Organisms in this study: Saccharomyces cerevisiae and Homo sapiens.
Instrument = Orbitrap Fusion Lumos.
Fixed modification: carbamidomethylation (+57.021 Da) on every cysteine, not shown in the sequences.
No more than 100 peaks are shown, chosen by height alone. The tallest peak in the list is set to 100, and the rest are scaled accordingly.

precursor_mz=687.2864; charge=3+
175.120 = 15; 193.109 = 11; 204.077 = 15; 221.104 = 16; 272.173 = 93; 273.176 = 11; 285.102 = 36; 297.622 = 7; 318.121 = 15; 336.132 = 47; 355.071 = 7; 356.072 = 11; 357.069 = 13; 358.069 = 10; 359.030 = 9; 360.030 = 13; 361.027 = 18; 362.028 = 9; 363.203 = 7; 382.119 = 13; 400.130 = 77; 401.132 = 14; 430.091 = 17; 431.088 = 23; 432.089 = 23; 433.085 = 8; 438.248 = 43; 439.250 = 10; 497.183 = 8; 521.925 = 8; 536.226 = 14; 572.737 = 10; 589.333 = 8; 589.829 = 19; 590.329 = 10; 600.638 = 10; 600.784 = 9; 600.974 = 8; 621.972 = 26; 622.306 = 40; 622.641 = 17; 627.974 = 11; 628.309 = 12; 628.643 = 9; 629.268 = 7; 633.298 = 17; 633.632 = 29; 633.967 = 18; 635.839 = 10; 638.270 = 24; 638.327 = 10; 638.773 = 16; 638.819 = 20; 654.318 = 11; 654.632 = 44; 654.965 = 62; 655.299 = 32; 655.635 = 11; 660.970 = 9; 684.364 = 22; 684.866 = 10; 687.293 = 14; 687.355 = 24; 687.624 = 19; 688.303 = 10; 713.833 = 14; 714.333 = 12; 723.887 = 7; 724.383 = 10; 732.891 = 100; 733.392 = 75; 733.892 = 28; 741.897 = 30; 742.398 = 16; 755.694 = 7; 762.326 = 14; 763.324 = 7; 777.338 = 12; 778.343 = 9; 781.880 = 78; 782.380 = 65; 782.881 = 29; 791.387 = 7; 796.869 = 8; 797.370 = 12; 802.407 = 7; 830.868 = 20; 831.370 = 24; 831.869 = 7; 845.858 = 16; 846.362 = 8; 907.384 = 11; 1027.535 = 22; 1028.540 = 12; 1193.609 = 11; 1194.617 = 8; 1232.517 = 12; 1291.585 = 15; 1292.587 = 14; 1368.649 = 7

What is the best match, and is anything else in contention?
1) HM(ox)DPPPAPVQDRS(ph)PS(ph)PR: secure, 99%

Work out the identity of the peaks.
272.173 -> y2 | 781.880 -> y14-H3PO4(2+) | 400.130 -> b3 | 782.380 -> y14-H3PO4(2+) 13C | 654.965 -> parent-H3PO4(3+) 13C | 336.132 -> b3-CH4SO | 654.632 -> parent-H3PO4(3+) | 438.248 -> y4-H3PO4 | 285.102 -> b2 | 655.299 -> parent-H3PO4(3+) 13C2 | 782.881 -> y14-H3PO4(2+) 13C2 | 831.370 -> y14(2+) 13C | 830.868 -> y14(2+) | 687.624 -> parent(3+) 13C | 221.104 -> b2-CH4SO | 845.858 -> b15-H3PO4(2+) | 175.120 -> y1 | 536.226 -> y4 | 401.132 -> b3 13C | 713.833 -> b13-H3PO4(2+) | 687.293 -> parent(3+) | 762.326 -> b7 | 382.119 -> b3-H2O | 714.333 -> b13-H3PO4(2+) 13C | 655.635 -> parent-H3PO4(3+) 13C3 | 273.176 -> y2 13C | 439.250 -> y4-H3PO4 13C | 590.329 -> internal PPAPVQ | 600.784 -> y10-H3PO4(2+) | 497.183 -> b4 | 846.362 -> b15-H3PO4(2+) 13C | 363.203 -> internal PPPA | 297.622 -> b5(2+) | 763.324 -> internal PVQDRS(ph) | 831.869 -> y14(2+) 13C2 | 1368.649 -> y12-H3PO4